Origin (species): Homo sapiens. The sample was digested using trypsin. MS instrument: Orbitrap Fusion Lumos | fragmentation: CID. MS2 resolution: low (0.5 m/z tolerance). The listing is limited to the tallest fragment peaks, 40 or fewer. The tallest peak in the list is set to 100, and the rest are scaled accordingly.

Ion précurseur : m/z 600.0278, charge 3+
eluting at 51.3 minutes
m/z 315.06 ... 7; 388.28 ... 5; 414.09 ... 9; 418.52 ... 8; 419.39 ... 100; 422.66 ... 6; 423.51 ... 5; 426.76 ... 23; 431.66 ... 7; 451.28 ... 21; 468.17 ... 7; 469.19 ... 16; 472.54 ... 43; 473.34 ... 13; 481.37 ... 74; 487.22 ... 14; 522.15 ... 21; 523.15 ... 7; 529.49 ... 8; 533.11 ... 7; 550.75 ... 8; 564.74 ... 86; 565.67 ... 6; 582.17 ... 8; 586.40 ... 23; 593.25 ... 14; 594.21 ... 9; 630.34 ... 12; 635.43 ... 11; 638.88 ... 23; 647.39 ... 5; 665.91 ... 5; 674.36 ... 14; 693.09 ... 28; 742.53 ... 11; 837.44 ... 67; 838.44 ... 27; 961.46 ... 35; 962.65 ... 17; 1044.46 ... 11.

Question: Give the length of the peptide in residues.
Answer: 11 residues in total.

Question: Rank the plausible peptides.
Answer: NSLVDK(tmtpro)PFAAK(tmtpro)
Conf.: almost certain
Runners-up: none close

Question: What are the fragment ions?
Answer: 419.39 (y5^2), 481.37 (b6^2), 837.44 (y5), 961.46 (b6), 693.09 (y7^2), 838.44 (y5 isotope), 638.88 (b9^2), 451.28 (y1), 522.15 (y2), 962.65 (b6 isotope), 674.36 (b10^2), 593.25 (y3), 630.34 (b9-NH3^2 or b9-H2O^2), 635.43 (y6^2), 742.53 (y8^2), 414.09 (b4), 315.06 (b3), 533.11 (y9^3), 523.15 (y2 isotope)